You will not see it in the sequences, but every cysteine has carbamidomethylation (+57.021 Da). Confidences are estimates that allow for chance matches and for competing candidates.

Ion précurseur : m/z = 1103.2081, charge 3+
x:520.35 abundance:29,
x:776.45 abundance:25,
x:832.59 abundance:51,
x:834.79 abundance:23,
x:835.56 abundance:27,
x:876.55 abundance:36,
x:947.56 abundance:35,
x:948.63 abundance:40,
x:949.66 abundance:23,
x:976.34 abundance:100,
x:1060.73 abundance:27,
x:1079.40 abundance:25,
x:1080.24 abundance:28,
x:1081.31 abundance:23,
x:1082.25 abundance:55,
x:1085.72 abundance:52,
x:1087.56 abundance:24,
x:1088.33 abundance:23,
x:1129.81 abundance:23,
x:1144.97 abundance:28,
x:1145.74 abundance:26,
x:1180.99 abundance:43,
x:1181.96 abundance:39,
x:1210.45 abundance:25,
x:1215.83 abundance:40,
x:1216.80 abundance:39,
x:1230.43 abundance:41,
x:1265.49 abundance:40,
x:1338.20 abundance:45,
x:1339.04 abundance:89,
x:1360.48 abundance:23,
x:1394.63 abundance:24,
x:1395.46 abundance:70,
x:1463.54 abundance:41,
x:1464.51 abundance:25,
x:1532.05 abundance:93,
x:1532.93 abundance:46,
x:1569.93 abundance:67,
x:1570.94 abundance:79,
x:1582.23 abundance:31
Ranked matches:
1. [Delta:H(2)C(2)]-SGLVHISEVADNYVENVEEHLSVGDEVDVK (confidence 0.30)
Fragment annotation:
b5	520.35
y15²⁺	834.79
y9	947.56
b9	948.63
b9 M+1	949.66
y10	1060.73
y19²⁺	1087.56
y20²⁺	1144.97
y21²⁺ or b21²⁺	1180.99
b22-H2O²⁺	1215.83
y22²⁺	1230.43
y24²⁺	1338.20
b25²⁺	1360.48
y25²⁺ or b13-NH3	1394.63
y26²⁺	1463.54
b28²⁺	1532.05

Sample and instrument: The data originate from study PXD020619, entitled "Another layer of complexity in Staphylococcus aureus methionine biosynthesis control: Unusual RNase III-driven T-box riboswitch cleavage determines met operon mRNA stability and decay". The analysed material came from Staphylococcus aureus subsp. aureus str. Newman. Experimental condition: strain: Newman; material: cells; medium: chemically defined medium without methionine; treatment: methionine addition after methionine deprivation; dose: 10 mM methionine; time: 240 min after methionine addition; method: Orbitrap Elite, label-free. Peptides were produced with trypsin as the protease. These are CID spectra. Expect fragment mass errors of up to 0.5 m/z.